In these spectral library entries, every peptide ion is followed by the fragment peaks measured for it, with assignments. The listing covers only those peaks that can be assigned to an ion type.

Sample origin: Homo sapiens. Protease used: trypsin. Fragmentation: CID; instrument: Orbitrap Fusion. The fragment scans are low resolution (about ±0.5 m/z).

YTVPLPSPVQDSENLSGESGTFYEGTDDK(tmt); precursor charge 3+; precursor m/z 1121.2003
1914.76: 11 [b18 iso1]
1913.80: 14 [b18]
1728.67: 14 [b16 iso1]
1727.70: 13 [b16]
1641.67: 18 [b15 iso1]
1640.71: 23 [b15]
1540.21: 21 [y27-H2O++]
1499.96: 44 [y26++]
1413.58: 12 [b13]
1394.75: 100 [y24++]
1385.79: 41 [y24-H2O++]
1378.86: 22 [b26++]
1361.51: 18 [y10]
1328.40: 11 [b25++]
1304.44: 11 [y9]
1302.75: 53 [y22++]
1299.96: 44 [b24++]
1235.30: 20 [b23++]
1204.80: 26 [y20++]
1203.54: 15 [y8]
1185.56: 10 [y8-H2O]
1144.77: 41 [b22-H2O++]
1057.36: 38 [y7 iso1]
1056.39: 64 [y7]
1001.21: 22 [b19++]
975.21: 11 [y16++]
954.61: 24 [b9]
918.05: 12 [y15++]
894.56: 22 [y6 iso1]
893.42: 33 [y6]
861.46: 27 [y14++]
765.39: 13 [y5 iso1]
764.38: 67 [y5]
758.22: 12 [b7]
606.23: 19 [y3]
574.26: 21 [b5]
556.28: 17 [b5-H2O]
491.33: 14 [y2]
376.20: 12 [y1]
Estimated confidence: 99%

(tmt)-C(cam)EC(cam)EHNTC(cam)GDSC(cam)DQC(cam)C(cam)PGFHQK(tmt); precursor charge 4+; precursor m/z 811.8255
1229.02: 15 [b18++]
1151.99: 61 [b16++]
1150.70: 46 [y17++]
1093.65: 72 [y16++]
1072.10: 23 [b15++]
1042.77: 35 [y15++]
991.84: 23 [b14++]
963.07: 80 [y14++]
957.11: 18 [b21+++]
946.35: 20 [b5 iso1]
945.36: 33 [b5]
943.53: 27 [y6 iso1]
942.48: 66 [y6]
927.92: 65 [b13++]
914.57: 40 [b20+++]
877.03: 100 [y12++]
790.38: 31 [b11++]
753.28: 16 [y10++]
746.86: 89 [b10++]
696.02: 38 [y9++ or y15+++]
689.50: 15 [b9++]
679.23: 21 [b3]
660.96: 27 [b8++]
642.49: 16 [y3 iso1]
641.40: 62 [y3]
631.94: 16 [y8++]
580.77: 44 [b7++]
551.99: 17 [y7++]
530.25: 69 [b6++]
519.23: 17 [b2]
504.30: 53 [y2]
473.17: 49 [b5++]
471.86: 73 [y6++]
376.24: 39 [y1]
321.26: 15 [y3++]
Estimated confidence: 99%

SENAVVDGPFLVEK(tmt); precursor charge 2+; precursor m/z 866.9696
1232.61: 80 [y9]
1133.57: 100 [y8]
1129.44: 33 [b11]
1018.55: 95 [y7]
1001.60: 46 [y7-NH3]
961.53: 59 [y6]
858.37: 79 [prec-H2O++]
717.29: 31 [y4]
715.23: 40 [b7]
604.35: 57 [y3]
505.28: 81 [y2]
501.16: 66 [b5]
483.12: 31 [b5-H2O]
402.14: 32 [b4]
377.23: 30 [y1 iso1]
376.18: 83 [y1]
Estimated confidence: 99%

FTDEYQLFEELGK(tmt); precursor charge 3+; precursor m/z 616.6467
1303.52: 11 [b10 iso1]
1302.50: 23 [b10]
1173.42: 3 [b9]
1045.37: 3 [b8 iso1]
1044.37: 7 [b8]
898.32: 2 [b7 iso1]
897.33: 7 [b7]
785.20: 2 [b6 iso1]
784.24: 5 [b6]
737.01: 28 [b12++]
708.50: 100 [b11++]
699.45: 3 [b11-H2O++]
675.41: 2 [y4]
656.17: 4 [b5]
651.91: 22 [b10++]
596.82: 3 [y8++]
587.23: 2 [b9++]
546.28: 6 [y3]
532.78: 6 [y7++]
493.15: 2 [b4]
476.40: 6 [y6++]
434.20: 11 [y2 iso1]
433.28: 80 [y2]
402.84: 4 [y5++]
377.16: 2 [y1 iso1]
376.24: 17 [y1]
273.67: 3 [y3++]
Estimated confidence: 99%